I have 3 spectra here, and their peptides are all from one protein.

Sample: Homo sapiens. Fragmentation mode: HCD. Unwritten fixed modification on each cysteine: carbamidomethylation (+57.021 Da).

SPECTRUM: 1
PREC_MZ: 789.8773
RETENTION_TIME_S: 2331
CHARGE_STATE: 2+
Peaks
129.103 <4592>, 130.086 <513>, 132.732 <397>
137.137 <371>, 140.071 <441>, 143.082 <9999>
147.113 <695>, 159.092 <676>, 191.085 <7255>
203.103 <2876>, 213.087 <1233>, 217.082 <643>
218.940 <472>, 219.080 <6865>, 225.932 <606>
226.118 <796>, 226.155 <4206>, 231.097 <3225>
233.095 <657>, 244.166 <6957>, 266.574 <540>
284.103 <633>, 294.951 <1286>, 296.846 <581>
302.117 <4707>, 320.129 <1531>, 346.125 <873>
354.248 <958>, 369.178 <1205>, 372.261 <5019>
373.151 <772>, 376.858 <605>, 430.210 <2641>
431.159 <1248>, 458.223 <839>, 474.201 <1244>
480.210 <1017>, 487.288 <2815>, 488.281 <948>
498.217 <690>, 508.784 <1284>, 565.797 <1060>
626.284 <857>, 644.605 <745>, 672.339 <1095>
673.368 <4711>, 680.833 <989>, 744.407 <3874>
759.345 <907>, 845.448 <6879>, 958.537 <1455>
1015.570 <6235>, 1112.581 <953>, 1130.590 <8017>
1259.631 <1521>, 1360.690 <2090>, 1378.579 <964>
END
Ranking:
* SMTEN[Deamidated]GLTAWDKPK (99%)
Assigned peaks: [(147.113, "y1"), (244.166, "y2"), (372.261, "y3"), (487.288, "y4"), (673.368, "y5"), (744.407, "y6"), (845.448, "y7"), (958.537, "y8"), (1130.590, "y10"), (565.797, "y10++"), (1259.631, "y11"), (1360.690, "y12"), (219.080, "b2"), (320.129, "b3"), (129.103, "y1-H2O"), (130.086, "y1-NH3"), (226.155, "y2-H2O"), (354.248, "y3-H2O"), (1112.581, "y10-H2O"), (302.117, "b3-H2O"), (431.159, "b4-H2O"), (191.085, "a2"), (203.103, "int. TE-CO"), (213.087, "int. TE-H2O"), (231.097, "int. TE"), (233.095, "int. MT"), (346.125, "int. TEN[Deamidated]"), (373.151, "int. AWD"), (430.210, "int. WDK"), (474.201, "int. TAWD"), (159.092, "imm W")]

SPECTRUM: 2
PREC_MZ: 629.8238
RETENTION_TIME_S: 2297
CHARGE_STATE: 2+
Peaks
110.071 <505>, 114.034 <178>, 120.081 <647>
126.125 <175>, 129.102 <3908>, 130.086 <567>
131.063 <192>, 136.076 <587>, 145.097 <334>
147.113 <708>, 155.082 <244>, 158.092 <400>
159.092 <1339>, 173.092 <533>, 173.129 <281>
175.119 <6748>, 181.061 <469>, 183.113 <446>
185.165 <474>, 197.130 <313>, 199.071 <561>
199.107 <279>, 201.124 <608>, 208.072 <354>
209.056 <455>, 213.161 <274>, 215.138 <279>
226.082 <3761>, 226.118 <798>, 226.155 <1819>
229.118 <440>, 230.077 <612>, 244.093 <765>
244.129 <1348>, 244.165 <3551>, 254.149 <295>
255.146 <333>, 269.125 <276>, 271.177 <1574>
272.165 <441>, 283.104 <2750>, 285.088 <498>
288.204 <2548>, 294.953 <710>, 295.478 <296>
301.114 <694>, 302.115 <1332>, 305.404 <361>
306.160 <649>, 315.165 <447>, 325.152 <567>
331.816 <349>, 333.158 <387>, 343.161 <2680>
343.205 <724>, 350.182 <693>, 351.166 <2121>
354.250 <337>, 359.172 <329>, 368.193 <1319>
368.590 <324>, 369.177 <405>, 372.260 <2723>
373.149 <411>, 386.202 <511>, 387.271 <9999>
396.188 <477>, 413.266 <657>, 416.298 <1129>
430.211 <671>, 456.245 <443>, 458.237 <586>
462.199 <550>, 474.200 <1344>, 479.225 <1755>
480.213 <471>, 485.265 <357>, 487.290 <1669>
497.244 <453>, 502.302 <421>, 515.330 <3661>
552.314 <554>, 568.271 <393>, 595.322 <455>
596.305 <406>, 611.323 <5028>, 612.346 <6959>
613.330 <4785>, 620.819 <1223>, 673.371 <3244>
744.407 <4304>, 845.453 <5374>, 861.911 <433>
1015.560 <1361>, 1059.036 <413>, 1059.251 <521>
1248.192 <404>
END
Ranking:
* ENGLTAWDKPK (99%)
Assigned peaks: [(147.113, "y1"), (244.165, "y2"), (372.260, "y3"), (487.290, "y4"), (673.371, "y5"), (744.407, "y6"), (845.453, "y7"), (1015.560, "y9"), (244.093, "b2"), (301.114, "b3"), (129.102, "y1-H2O"), (130.086, "y1-NH3"), (226.155, "y2-H2O"), (354.250, "y3-H2O"), (226.082, "b2-H2O"), (283.104, "b3-H2O"), (396.188, "b4-H2O"), (497.244, "b5-H2O"), (568.271, "b6-H2O"), (620.819, "prec-H2O++"), (359.172, "int. TAW"), (373.149, "int. AWD"), (386.202, "int. NGLT"), (430.211, "int. WDK"), (474.200, "int. TAWD"), (159.092, "imm W")]

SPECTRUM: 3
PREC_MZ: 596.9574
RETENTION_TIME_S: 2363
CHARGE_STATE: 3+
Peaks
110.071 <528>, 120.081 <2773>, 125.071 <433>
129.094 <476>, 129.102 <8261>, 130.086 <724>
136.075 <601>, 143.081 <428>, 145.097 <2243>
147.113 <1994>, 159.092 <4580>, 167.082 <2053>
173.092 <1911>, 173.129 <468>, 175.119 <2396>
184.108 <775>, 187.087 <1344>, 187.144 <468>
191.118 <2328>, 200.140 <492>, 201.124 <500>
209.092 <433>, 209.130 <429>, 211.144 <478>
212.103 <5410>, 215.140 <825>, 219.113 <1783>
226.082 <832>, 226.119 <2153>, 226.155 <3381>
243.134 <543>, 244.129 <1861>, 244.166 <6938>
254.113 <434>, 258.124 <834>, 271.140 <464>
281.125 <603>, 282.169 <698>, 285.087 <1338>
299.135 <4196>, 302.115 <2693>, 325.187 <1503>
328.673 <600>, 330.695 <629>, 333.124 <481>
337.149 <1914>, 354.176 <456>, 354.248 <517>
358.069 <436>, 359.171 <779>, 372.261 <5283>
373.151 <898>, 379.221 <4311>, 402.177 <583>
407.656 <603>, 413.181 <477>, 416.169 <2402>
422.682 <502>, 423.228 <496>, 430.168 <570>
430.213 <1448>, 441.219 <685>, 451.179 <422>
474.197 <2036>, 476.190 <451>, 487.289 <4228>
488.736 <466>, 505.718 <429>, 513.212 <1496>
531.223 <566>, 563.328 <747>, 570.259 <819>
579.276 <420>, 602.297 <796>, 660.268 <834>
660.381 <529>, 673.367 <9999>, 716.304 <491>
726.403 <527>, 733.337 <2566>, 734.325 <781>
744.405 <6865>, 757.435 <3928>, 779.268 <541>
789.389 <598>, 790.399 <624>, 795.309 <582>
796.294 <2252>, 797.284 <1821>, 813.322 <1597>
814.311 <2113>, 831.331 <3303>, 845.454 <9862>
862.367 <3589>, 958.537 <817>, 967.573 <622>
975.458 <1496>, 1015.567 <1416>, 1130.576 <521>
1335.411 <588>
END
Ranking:
* PNSMTENGLTAWDKPK (99%)
Assigned peaks: [(147.113, "y1"), (244.166, "y2"), (372.261, "y3"), (487.289, "y4"), (673.367, "y5"), (744.405, "y6"), (845.454, "y7"), (423.228, "y7++"), (958.537, "y8"), (1015.567, "y9"), (789.389, "y14++"), (212.103, "b2"), (299.135, "b3"), (531.223, "b5"), (660.268, "b6"), (831.331, "b8"), (129.102, "y1-H2O"), (130.086, "y1-NH3"), (226.155, "y2-H2O"), (354.248, "y3-H2O"), (328.673, "y5-NH3++"), (726.403, "y6-H2O"), (281.125, "b3-H2O"), (513.212, "b5-H2O"), (813.322, "b8-H2O"), (814.311, "b8-NH3"), (184.108, "a2"), (271.140, "a3"), (145.097, "int. TA-CO"), (173.092, "int. TA"), (187.144, "int. LT-CO"), (215.140, "int. LT"), (244.129, "int. DK"), (258.124, "int. AW"), (302.115, "int. WD"), (333.124, "int. NSM"), (359.171, "int. TAW"), (373.151, "int. AWD"), (474.197, "int. TAWD"), (159.092, "imm W")]

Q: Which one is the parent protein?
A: Thyroid hormone receptor beta (THRB, P10828).

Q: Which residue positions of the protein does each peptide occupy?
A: PNSMTENGLTAWDKPK (3-18), SMTENGLTAWDKPK (5-18), ENGLTAWDKPK (8-18).

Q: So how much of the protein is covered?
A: 16 of 461 residues covered (3%).